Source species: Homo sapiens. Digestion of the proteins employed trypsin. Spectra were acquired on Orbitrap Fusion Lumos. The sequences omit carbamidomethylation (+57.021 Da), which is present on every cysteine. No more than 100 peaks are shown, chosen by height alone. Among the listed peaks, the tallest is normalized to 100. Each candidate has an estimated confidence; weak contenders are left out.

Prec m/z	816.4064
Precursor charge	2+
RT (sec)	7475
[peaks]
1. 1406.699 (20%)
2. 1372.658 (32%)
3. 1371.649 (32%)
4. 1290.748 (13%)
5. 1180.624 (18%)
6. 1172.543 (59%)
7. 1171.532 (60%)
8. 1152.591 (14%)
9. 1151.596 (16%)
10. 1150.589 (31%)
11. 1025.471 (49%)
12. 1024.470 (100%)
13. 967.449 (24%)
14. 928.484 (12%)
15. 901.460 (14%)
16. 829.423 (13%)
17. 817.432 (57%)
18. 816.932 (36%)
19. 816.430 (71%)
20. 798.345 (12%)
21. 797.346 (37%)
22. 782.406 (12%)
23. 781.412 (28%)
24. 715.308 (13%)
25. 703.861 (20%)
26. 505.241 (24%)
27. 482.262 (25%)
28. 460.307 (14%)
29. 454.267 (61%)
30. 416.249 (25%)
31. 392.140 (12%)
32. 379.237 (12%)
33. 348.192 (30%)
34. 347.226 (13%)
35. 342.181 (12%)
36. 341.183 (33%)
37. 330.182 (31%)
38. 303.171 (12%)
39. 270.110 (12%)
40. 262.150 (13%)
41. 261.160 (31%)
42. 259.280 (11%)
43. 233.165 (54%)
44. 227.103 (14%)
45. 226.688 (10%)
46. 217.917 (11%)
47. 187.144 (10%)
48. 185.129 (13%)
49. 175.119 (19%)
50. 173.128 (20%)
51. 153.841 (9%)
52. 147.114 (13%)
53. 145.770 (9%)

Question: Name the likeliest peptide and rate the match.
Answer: FLSLFGGIYENESR
Confidence: very strong

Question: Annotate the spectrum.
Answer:
y9: 1024.470
y10: 1171.532
y10 13C: 1172.543
a2: 233.165
y9 13C: 1025.471
y6: 797.346
y12 13C: 1372.658
y12: 1371.649
b2: 261.160
b3-18: 330.182
b3: 348.192
y8: 967.449
y4: 505.241
y1: 175.119
y2: 262.150
y6 13C: 798.345

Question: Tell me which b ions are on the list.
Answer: b2 and b3.

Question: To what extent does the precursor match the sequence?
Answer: We calculate m/z 816.4068, so the error is -0.5 ppm.

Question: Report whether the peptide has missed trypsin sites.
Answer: Zero missed sites.